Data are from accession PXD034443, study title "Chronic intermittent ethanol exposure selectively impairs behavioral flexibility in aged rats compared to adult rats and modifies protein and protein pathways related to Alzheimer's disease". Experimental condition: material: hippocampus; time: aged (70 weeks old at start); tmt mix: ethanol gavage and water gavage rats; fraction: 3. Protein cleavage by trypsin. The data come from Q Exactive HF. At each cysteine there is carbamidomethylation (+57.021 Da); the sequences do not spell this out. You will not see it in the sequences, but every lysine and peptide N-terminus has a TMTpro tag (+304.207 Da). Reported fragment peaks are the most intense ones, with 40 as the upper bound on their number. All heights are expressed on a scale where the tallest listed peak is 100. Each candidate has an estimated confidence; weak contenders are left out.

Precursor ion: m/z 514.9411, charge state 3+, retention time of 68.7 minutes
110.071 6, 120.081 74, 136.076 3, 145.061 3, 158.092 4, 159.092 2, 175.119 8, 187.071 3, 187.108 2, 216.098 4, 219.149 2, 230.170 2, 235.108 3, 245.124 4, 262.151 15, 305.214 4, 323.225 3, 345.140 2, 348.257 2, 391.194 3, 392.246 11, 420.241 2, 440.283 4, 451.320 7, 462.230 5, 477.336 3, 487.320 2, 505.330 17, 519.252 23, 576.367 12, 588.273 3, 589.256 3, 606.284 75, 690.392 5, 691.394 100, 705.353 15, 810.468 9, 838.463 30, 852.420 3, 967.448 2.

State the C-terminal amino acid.
The residue is arginine (R).

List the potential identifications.
SIADFVSGAESR (firm)

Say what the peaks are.
120.081 [immonium F]; 145.061 [SG internal]; 158.092 [y1-NH3]; 175.119 [y1]; 187.071 [AD internal]; 187.108 [VS internal]; 216.098 [SGA internal]; 245.124 [y2-NH3]; 262.151 [y2]; 305.214 [cleaved tag]; 345.140 [SGAE internal]; 391.194 [y3]; 392.246 [b1]; 462.230 [y4]; 477.336 [a2]; 487.320 [b2-H2O]; 505.330 [b2]; 519.252 [y5]; 576.367 [b3]; 588.273 [y6-H2O]; 589.256 [y6-NH3]; 606.284 [y6]; 691.394 [b4]; 705.353 [y7]; 810.468 [a5]; 838.463 [b5]; 852.420 [y8]; 967.448 [y9]

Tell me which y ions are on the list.
y1, y2, y3, y4, y5, y6, y7, y8 and y9.